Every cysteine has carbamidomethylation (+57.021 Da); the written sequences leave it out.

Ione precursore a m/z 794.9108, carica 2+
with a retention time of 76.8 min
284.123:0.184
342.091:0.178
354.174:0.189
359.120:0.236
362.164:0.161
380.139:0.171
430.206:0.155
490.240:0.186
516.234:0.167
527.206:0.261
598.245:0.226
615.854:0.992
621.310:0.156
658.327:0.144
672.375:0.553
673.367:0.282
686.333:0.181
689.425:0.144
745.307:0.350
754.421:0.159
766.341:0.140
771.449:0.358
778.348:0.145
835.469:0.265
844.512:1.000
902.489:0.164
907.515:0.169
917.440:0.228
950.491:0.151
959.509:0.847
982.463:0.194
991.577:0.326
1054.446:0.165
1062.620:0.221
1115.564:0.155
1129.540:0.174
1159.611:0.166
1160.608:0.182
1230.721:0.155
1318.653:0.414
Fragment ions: y8 at 844.512, y9 +F at 991.577, y10 +A at 1062.620, y12 +PA at 1230.721, y12^2+ at 615.854, y13^2+ +D at 673.367, b3 +DQD at 359.120, b5 +PA at 527.206, b6 +A at 598.245, b7 +F at 745.307, b3-NH3 at 342.091, int DPA at 284.123
Top hit: DQDPAAFGVDSLLLK - probable, 90%
Formula: C71H113N17O24; Calculated mass: 1587.8144 Da; Share of listed intensity explained: 41%; Protein match: Probable maltase-glucoamylase 2 (MGAM2, Q2M2H8); Protein positions: 642-656; Organism: Homo sapiens
Another precursor seems to contribute: GLEESLGMVAQALNR [z=2] - y6 at 672.375, b7 at 686.333, y7 at 771.449, y8 at 902.489, y9 at 959.509

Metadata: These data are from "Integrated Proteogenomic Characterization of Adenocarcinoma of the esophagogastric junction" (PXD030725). The sample comes from Homo sapiens. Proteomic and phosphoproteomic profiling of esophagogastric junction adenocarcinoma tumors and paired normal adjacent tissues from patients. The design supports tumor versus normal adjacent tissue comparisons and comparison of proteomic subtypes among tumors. Recorded for this sample: material: esophagogastric junction tissue. Proteolysis was carried out with trypsin. Data acquired on autoflex.